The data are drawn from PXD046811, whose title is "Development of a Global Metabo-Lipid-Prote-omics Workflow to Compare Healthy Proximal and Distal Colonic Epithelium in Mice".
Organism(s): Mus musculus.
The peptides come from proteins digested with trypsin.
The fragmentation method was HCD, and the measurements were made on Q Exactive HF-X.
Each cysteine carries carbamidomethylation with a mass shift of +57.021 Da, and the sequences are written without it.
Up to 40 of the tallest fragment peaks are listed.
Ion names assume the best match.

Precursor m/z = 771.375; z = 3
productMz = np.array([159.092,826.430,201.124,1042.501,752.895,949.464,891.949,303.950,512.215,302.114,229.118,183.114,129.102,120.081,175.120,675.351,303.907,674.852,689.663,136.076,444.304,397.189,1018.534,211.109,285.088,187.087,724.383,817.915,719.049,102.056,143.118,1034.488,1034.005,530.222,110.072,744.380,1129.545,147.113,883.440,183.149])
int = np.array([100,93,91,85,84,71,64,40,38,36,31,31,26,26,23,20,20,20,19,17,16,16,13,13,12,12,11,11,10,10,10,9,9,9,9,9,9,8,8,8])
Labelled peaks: [(102.056, "a1"), (110.072, "immonium H"), (120.081, "immonium F"), (159.092, "immonium W"), (175.120, "y1"), (201.124, "a2"), (211.109, "b2-H2O"), (229.118, "b2"), (302.114, "int WD"), (397.189, "b3-H2O"), (444.304, "y3"), (512.215, "b4-H2O"), (530.222, "b4"), (674.852, "y10(2+)"), (675.351, "y10(2+) iso1"), (724.383, "y11(2+)"), (744.380, "y12-NH3(2+)"), (752.895, "y12(2+)"), (817.915, "y13-NH3(2+)"), (826.430, "y13(2+)"), (883.440, "y14-NH3(2+)"), (891.949, "y14(2+)"), (949.464, "y15(2+)"), (1042.501, "y16(2+)")]
Possible peptides:
- EVWDMFGVFFFNHPDLRR (almost certain)
Modifications: none; Explained intensity: 78%; From protein: NADH dehydrogenase [ubiquinone] iron-sulfur protein 3, mitochondrial (Ndufs3, Q9DCT2); Protein positions: 168-185; Observed mass: 2311.103 Da; Order not fixed by the main ion series: E1-V2, F9-D15, L16-R17